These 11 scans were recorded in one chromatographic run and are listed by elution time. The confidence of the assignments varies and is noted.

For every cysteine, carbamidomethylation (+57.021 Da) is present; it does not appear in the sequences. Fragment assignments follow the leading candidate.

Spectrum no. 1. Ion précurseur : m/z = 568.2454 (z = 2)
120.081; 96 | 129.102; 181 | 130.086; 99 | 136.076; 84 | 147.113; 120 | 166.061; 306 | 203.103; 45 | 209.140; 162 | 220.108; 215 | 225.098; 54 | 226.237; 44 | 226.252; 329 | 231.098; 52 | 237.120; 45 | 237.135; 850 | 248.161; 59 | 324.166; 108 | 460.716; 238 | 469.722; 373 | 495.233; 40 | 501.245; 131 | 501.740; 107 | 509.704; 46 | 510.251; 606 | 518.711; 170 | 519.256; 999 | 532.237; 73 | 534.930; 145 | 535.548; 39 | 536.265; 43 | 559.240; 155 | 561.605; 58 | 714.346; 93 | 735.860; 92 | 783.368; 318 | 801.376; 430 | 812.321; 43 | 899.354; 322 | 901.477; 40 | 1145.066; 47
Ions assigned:
ion	m/z
precursor-H3PO4^2+	519.256
b2	237.135
y7-H3PO4	801.376
y8-H3PO4^2+	469.722
y7	899.354
y1-H2O	129.102
y8^2+	518.711
a2	209.140
precursor-H2O^2+	559.240
y1	147.113
b3	324.166
y1-NH3	130.086
imm. F	120.081
y6-H3PO4	714.346
imm. Y	136.076
y2	248.161
internal HS	225.098
y8-H2O^2+	509.704
y6	812.321
Candidates, best first:
1) VHSFSS[Phospho]YTK (50%)
2) VHSFS[Phospho]SYTK (45%)
Localization is not certain.

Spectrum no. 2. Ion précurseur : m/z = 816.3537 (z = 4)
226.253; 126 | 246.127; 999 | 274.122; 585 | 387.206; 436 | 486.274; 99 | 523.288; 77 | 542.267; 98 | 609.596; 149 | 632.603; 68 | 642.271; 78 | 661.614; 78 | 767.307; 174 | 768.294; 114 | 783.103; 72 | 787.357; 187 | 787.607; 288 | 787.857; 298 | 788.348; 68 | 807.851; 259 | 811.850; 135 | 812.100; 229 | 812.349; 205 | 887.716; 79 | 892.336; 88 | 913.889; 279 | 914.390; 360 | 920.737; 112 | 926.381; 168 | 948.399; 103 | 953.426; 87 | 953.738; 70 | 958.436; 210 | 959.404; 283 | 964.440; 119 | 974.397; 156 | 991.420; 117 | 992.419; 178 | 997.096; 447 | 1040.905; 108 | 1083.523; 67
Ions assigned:
ion	m/z
a2	246.127
b2	274.122
y26^3+	997.096
b3	387.206
y15^2+ M+1	914.390
y25^3+	959.404
y15^2+	913.889
y13^2+	807.851
precursor-NH3^4+	812.100
precursor-NH3^4+ M+1	812.349
y6-H2O	787.357
y24^3+	926.381
y15^3+	609.596
precursor-H2O^4+	811.850
y17^2+	1040.905
y16-H3PO4^2+	948.399
b4	486.274
b10^2+	542.267
y6-NH3	788.348
b10	1083.523
Candidates, best first:
1) CLLVGTHSSQVSS[Phospho]PDCGNNINHEDREEK (85%)
Modifications: phosphorylation on S13
Chemical formula: C127H205N42O53PS2
Calculated monoisotopic mass: 3261.3816 Da
Cleavages seen: 7 of 27
Order taken from the database: C1-L2, G5-Q10, S12-S13, P14-D15, C16-K28

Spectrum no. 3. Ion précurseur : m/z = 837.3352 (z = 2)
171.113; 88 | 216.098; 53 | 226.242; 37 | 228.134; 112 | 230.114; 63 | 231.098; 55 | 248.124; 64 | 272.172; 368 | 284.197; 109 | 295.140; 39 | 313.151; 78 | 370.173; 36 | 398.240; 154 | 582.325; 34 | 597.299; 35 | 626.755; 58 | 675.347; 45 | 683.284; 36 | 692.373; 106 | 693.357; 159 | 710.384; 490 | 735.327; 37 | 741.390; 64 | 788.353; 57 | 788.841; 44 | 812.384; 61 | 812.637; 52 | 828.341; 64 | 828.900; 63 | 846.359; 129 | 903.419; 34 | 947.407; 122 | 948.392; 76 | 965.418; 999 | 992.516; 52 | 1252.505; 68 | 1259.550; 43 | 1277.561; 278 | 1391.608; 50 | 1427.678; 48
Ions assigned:
ion	m/z
y2	272.172
y11	1252.505
y7	741.390
precursor-H2O^2+	828.341
y11^2+	626.755
precursor-H3PO4^2+	788.353
y3-NH3	370.173
Candidates, best first:
1) GNYSPCSS[Phospho]PSGIDPR (45%)
2) GNYSPCS[Phospho]SPSGIDPR (10%)
Localization is not certain.

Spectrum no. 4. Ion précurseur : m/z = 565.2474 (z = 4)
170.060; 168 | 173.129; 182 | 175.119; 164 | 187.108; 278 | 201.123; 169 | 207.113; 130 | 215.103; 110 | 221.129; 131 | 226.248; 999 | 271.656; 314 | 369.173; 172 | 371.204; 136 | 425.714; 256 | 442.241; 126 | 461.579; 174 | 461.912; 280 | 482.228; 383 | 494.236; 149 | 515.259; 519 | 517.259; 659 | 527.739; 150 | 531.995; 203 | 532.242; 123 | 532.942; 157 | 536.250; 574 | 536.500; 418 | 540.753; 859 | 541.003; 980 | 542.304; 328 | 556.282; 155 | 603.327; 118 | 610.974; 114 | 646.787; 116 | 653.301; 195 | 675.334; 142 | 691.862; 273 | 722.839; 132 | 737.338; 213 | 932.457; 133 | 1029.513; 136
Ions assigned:
ion	m/z
precursor-H3PO4^4+ M+1	541.003
precursor-H3PO4^4+	540.753
b7^2+	425.714
b6	737.338
y6-NH3	653.301
b6^2+	369.173
y5	556.282
y3	371.204
a2	207.113
y4	442.241
Candidates, best first:
1) FSHLDHLFS[Phospho]SSSYNNASHK (25%)
2) FSHLDHLFSS[Phospho]SSYNNASHK (20%)
3) FSHLDHLFSSSS[Phospho]YNNASHK (20%)
4) FSHLDHLFSSS[Phospho]SYNNASHK (20%)
Localization is not certain.

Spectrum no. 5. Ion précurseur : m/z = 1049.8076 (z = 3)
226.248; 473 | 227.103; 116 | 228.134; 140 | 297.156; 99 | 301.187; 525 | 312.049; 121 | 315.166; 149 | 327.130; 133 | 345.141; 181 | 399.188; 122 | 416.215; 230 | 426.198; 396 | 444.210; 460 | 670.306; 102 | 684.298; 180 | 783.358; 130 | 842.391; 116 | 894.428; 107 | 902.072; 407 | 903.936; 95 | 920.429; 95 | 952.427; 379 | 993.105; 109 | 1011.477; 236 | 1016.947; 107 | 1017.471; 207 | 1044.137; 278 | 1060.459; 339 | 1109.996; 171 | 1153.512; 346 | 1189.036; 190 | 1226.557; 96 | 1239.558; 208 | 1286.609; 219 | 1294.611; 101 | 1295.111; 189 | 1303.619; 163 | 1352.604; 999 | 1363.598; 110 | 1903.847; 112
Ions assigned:
ion	m/z
y25^2+	1352.604
y3	301.187
b5	444.210
b5-H2O	426.198
y17^2+	952.427
y21^2+	1153.512
y19^2+	1060.459
precursor-NH3^3+	1044.137
y19-H3PO4^2+	1011.477
a5	416.215
y23^2+	1239.558
y22^2+	1189.036
internal TEN	345.141
y6	684.298
y20^2+	1109.996
y25-H3PO4^2+	1303.619
b4	315.166
b3	228.134
internal TEN-H2O	327.130
internal PETA	399.188
internal EP	227.103
b9	842.391
y17	1903.847
y12	1363.598
y28^3+	993.105
y18^2+	1016.947
b7	670.306
b4-H2O	297.156
b13-H2O	1226.557
y8	920.429
Candidates, best first:
1) VAGSEPETASVSEPTENVEQDAHVTTT[Phospho]PGK (70%)
2) VAGSEPETASVSEPTENVEQDAHVT[Phospho]TTPGK (15%)
3) VAGSEPETASVSEPTENVEQDAHVTT[Phospho]TPGK (15%)
Localization is not certain.
Organism: Arabidopsis thaliana

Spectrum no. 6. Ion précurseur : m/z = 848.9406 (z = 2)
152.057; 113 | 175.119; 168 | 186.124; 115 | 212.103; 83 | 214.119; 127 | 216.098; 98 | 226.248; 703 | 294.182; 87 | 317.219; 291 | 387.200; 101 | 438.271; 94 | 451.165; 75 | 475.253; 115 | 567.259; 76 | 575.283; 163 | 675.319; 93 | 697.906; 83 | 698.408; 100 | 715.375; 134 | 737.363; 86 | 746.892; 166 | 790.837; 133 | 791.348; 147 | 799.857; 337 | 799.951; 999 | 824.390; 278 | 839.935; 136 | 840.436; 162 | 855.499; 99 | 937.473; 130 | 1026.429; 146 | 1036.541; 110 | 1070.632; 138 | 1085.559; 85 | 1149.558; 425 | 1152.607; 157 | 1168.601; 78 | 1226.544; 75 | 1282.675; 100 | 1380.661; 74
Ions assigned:
ion	m/z
precursor-H3PO4^2+	799.951
y3	317.219
y13^2+	746.892
precursor-NH3^2+	840.436
y10-H3PO4	1070.632
precursor-H2O^2+	839.935
b12-H3PO4	1282.675
y13-H3PO4^2+ M+1	698.408
y8-H3PO4	855.499
y13-H3PO4^2+	697.906
y10	1168.601
b12	1380.661
Candidates, best first:
1) FGPNLSKS[Phospho]QELVGLK (80%)
2) FGPNLS[Phospho]KSQELVGLK (10%)
Localization is not certain.

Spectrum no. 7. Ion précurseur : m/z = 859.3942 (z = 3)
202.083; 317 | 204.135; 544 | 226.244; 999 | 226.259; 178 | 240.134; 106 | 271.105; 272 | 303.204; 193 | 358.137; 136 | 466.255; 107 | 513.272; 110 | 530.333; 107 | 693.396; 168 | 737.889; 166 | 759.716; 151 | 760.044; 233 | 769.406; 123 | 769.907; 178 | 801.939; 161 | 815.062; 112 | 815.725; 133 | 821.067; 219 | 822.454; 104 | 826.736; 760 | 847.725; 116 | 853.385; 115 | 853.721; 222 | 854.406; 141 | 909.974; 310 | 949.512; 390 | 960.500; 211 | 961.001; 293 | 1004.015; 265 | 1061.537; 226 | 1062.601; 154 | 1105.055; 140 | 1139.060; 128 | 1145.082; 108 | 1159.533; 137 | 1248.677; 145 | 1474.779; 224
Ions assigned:
ion	m/z
precursor-H3PO4^3+	826.736
y2	204.135
y8	949.512
b2	202.083
y15^2+	909.974
y16^2+ M+1	961.001
b3-H3PO4	271.105
y17^2+	1004.015
y12	1474.779
precursor-NH3^3+	853.721
y16^2+	960.500
y3	303.204
y6	693.396
y12^2+	737.889
y13^2+	801.939
y9	1062.601
y10	1248.677
b4-H3PO4	358.137
y20-H3PO4^2+	1139.060
precursor-H2O^3+	853.385
y5	530.333
Candidates, best first:
1) SNS[Phospho]SNSTSEKPEWLQQYNLVGK (75%)
2) SNSS[Phospho]NSTSEKPEWLQQYNLVGK (20%)
Localization is not certain.
Organism: Arabidopsis thaliana

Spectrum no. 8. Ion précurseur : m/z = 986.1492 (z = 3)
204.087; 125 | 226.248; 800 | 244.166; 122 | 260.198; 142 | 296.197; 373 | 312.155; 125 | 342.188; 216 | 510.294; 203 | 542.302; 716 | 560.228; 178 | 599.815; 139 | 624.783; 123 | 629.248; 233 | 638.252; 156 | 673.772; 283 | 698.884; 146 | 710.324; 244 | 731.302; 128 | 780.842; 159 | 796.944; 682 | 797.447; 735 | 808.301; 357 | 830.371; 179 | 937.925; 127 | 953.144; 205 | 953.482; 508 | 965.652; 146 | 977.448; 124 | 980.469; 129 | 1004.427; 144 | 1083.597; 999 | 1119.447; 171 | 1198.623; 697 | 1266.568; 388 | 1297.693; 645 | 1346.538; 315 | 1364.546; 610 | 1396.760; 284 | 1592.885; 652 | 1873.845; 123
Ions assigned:
ion	m/z
y9	1083.597
y14^2+ M+1	797.447
y9^2+	542.302
y10	1198.623
y14^2+	796.944
y14	1592.885
y11	1297.693
b13	1364.546
precursor-H3PO4^3+	953.482
b13-H3PO4	1266.568
internal PVV	296.197
b7	808.301
b13-H2O	1346.538
y12	1396.760
b13-H2O^2+	673.772
b7-H3PO4	710.324
b3	342.188
internal PVVVD	510.294
b16^2+	830.371
b10^2+	560.228
b10	1119.447
b15^2+	780.842
b12-H2O^2+	638.252
y12^2+	698.884
b9	1004.427
y2	260.198
y10^2+	599.815
precursor-NH3^3+	980.469
b14^2+	731.302
internal DPV	312.155
b18	1873.845
Candidates, best first:
1) NRAPS[Phospho]SDPVDSSAPVVVDPNQYHAILK (45%)
2) NRAPSS[Phospho]DPVDSSAPVVVDPNQYHAILK (45%)
Localization is not certain.

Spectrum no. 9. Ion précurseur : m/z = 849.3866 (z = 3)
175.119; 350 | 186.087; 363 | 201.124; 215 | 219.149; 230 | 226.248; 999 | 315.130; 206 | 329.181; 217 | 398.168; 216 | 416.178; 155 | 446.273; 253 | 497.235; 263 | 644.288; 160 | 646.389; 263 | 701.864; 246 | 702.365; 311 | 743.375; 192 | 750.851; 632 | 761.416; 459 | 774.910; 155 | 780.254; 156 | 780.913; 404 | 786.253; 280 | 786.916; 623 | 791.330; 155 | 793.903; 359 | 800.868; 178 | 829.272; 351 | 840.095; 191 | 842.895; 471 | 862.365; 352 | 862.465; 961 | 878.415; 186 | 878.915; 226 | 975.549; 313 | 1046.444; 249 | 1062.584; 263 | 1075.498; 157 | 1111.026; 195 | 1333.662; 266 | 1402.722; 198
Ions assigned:
ion	m/z
y8	862.465
y14^2+	750.851
y16^2+	842.895
y7	761.416
b2	186.087
y16-H3PO4^2+	793.903
b8	862.365
y1	175.119
y9	975.549
y14-H3PO4^2+ M+1	702.365
y6	646.389
b5-H2O	497.235
y10	1062.584
y4	446.273
b10	1046.444
y14-H3PO4^2+	701.864
y17^2+ M+1	878.915
b4-H2O	398.168
internal TV	201.124
b3	315.130
y14-H3PO4	1402.722
y17^2+	878.415
b6	644.288
b4	416.178
b7	791.330
Candidates, best first:
1) NAETVEM[Oxidation]APSPSSS[Phospho]SLTDSLTAVR (45%)
2) NAETVEM[Oxidation]APSPSS[Phospho]SSLTDSLTAVR (30%)
3) NAETVEM[Oxidation]APSPS[Phospho]SSSLTDSLTAVR (20%)
Localization is not certain.

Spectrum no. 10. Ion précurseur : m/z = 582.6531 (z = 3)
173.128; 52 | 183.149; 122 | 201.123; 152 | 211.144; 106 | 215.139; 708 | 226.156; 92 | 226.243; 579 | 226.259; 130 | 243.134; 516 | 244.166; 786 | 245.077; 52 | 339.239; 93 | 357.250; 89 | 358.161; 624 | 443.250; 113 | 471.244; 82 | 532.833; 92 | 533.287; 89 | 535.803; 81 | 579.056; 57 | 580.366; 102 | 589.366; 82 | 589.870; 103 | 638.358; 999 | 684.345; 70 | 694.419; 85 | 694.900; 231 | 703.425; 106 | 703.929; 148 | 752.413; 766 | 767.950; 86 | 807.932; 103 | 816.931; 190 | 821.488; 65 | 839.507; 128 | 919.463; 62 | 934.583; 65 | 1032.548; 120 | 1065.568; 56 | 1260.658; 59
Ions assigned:
ion	m/z
y12^2+	638.358
y2	244.166
y14^2+	752.413
a2	215.139
b3	358.161
b2	243.134
y13^2+	694.900
y15^2+	816.931
y14-H3PO4^2+ M+1	703.929
internal LP-CO	183.149
a4	443.250
internal LP	211.144
y14-H3PO4^2+	703.425
y15-H2O^2+	807.932
y12-H3PO4^2+ M+1	589.870
y3-H2O	339.239
y2-H2O	226.156
y10^2+	533.287
y3	357.250
y15-H3PO4^2+	767.950
b4	471.244
y12-H3PO4^2+	589.366
y9-H2O	919.463
y10	1065.568
internal ED	245.077
Candidates, best first:
1) LEDLPIKSS[Phospho]GGVLLPK (70%)
2) LEDLPIKS[Phospho]SGGVLLPK (30%)
Localization is not certain.

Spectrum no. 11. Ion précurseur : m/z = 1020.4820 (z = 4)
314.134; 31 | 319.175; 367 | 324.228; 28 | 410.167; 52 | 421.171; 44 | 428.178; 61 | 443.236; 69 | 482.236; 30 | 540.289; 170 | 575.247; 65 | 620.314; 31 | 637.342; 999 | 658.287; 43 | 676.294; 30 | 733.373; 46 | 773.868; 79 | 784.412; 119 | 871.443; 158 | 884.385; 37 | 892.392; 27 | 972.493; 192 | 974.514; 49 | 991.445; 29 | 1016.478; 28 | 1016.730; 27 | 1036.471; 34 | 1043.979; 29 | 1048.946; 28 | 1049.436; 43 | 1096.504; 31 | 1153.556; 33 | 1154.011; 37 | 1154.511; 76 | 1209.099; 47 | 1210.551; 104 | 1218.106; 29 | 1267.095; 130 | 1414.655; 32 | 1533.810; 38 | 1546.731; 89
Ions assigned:
ion	m/z
y6	637.342
y6^2+	319.175
y9	972.493
y5	540.289
y8	871.443
b21^2+	1267.095
y7	784.412
b20^2+	1210.551
y14	1546.731
y14^2+	773.868
b19^2+ M+1	1154.511
y4	443.236
internal PESNF	575.247
internal NSEP	428.178
b4-H3PO4	421.171
b19^2+	1154.011
b24-H2O^2+	1414.655
y6-NH3	620.314
internal SEP	314.134
internal PESNFT	676.294
internal PQQQ	482.236
b21-H3PO4^2+	1218.106
b17^2+	1048.946
internal PII	324.228
Candidates, best first:
1) TS[Phospho]SYPQQQPQLQHYNSEPIILPESNFTSFPPPGNR (25%)
2) TSS[Phospho]YPQQQPQLQHYNSEPIILPESNFTSFPPPGNR (25%)
3) TSSYPQQQPQLQHYNS[Phospho]EPIILPESNFTSFPPPGNR (20%)
4) TSSYPQQQPQLQHY[Phospho]NSEPIILPESNFTSFPPPGNR (10%)
Localization is not certain.

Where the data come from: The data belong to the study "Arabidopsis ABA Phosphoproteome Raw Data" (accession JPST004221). The specimen is from Arabidopsis thaliana. Phosphopeptides enriched by HAMMOC (hydroxy acid-modified metal oxide chromatography); label-free quantification by data-dependent acquisition on a Q Exactive. Conditions of this sample: strain: Col-0; genotype: wild type; material: shoot; treatment: abscisic acid (ABA); dose: 50 µM; time: 90 min; extract: phosphopeptide enrichment (HAMMOC). Digestion: trypsin. Instrument used: Q Exactive. Fragmentation used: HCD.